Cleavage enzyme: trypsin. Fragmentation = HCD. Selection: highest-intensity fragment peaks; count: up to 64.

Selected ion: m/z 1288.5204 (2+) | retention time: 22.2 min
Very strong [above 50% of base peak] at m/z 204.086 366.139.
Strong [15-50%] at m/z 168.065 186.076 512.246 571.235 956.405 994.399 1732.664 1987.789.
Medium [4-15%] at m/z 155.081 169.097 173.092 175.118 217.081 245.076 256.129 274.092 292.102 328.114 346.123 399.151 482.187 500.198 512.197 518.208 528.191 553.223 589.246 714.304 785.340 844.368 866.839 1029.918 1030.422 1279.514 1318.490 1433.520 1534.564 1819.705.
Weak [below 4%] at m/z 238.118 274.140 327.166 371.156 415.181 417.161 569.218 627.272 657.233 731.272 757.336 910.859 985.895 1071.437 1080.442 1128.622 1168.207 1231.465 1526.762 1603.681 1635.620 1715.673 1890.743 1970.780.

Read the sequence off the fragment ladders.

Neutral mass 2575.026 Da (precursor m/z 1288.5204, 2+).

y series read C-terminus first; origin at water plus a proton (19.018):
y1 175.118: +156.100 = R
y ion 512.246: +337.128 = a gap, left open
y ion 627.272: +115.026 = D
y ion 714.304: +87.032 = S
y ion 785.340: +71.036 = A
y ion 956.405: +171.065 = maybe G + N; order not shown
y ion 1071.437: +115.032 = D
y ion 1231.465: +160.028 = C(+57.02)
y ion 1318.490: +87.025 = S
y ion 1433.520: +115.030 = D
y ion 1534.564: +101.044 = T
y ion 1635.620: +101.056 = T
y ion 1732.664: +97.044 = P
y ion 1819.705: +87.041 = S
y ion 1890.743: +71.038 = A
y ion 1987.789: +97.046 = P
Spacing between the final y ion and MH+: 588.24 = a gap, left open

b ladder from the N-terminus, baseline proton = 1.007:
b2 245.076: +244.069 = maybe D + E, or M(+15.99) + P; order not shown
b3 346.123: +101.047 = T
b4 417.161: +71.038 = A
b5 518.208: +101.047 = T
b6 589.246: +71.038 = A
b8 757.336: +168.090 = maybe A + P; order not shown
b9 844.368: +87.032 = S

From these steps alone: [gap 244.069]TATAPASPTTDSC[+57.0215]D[gap 171.065]ASD[gap 337.128]R.

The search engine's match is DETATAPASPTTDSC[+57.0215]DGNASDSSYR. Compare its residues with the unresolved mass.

- DE: calculated 244.070, observed 244.069
- GN: calculated 171.064, observed 171.065
- SSY: calculated 337.127, observed 337.128
Total: 2575.025 Da calculated, 2575.026 Da from the precursor.

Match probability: 0.99
Annotation:
175.12,y(1)
512.25,y(4)
627.27,y(5)
714.30,y(6)
785.34,y(7)
956.41,y(9)
1071.44,y(10)
1231.47,y(11)
1318.49,y(12)
1433.52,y(13)
1534.56,y(14)
1635.62,y(15)
1732.66,y(16)
866.84,y(16)(2+)
1819.71,y(17)
1890.74,y(18)
1987.79,y(19)
994.40,y(19)(2+)
1029.92,y(20)(2+)
1080.44,y(21)(2+)
245.08,b(2)
346.12,b(3)
417.16,b(4)
518.21,b(5)
589.25,b(6)
757.34,b(8)
844.37,b(9)
1970.78,y(19)-NH3
328.11,b(3)-H2O
399.15,b(4)-H2O
500.20,b(5)-H2O
571.24,b(6)-H2O
217.08,a(2)
1279.51,parent-H2O(2+)
155.08,int(TA-H2O)
169.10,int(AP)
173.09,int(TA)
238.12,int(PAS-H2O)
256.13,int(PAS)
274.14,int(TAT)
327.17,int(APAS)
415.18,int(PTTD)
1030.42,y(20)(2+) M+1